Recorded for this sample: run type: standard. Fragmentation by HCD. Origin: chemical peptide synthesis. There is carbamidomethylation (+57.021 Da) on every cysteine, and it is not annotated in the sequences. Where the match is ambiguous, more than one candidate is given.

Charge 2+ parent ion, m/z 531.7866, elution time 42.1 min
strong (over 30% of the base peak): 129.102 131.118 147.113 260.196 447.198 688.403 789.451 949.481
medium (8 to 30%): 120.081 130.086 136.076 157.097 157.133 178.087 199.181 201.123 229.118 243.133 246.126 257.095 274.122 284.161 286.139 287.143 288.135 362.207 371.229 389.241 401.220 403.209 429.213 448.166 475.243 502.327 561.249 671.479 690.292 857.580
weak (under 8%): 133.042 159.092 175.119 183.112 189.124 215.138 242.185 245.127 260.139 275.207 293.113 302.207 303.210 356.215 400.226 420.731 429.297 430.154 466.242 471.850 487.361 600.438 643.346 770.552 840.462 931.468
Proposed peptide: ICTWLEIK
ID confidence: confident
Chemical formula: C49H79N11O13S
Theoretical neutral mass: 1061.5580 Da
Matched intensity: 54%
Backbone bonds with an ion: 7 of 7
Measured neutral mass: 1061.559 Da
Annotation: 129.102 is y1-H2O, 130.086 is y1-NH3, 133.042 is C(cam) immonium, 147.113 is y1, 159.092 is W immonium, 215.138 is int(LE-CO), 242.185 is y2-H2O, 243.133 is int(LE), 246.126 is a2, 260.139 is int(TW-CO), 260.196 is y2, 274.122 is b2, 288.135 is int(TW), 371.229 is y3-H2O, 389.241 is y3, 401.220 is int(TWL), 429.213 is int(WLE), 430.154 is int(CTW-H2O), 448.166 is int(CTW), 466.242 is y7-H2O++, 475.243 is y7++, 502.327 is y4, 561.249 is b4, 688.403 is y5, 789.451 is y6, 931.468 is y7-H2O, 949.481 is y7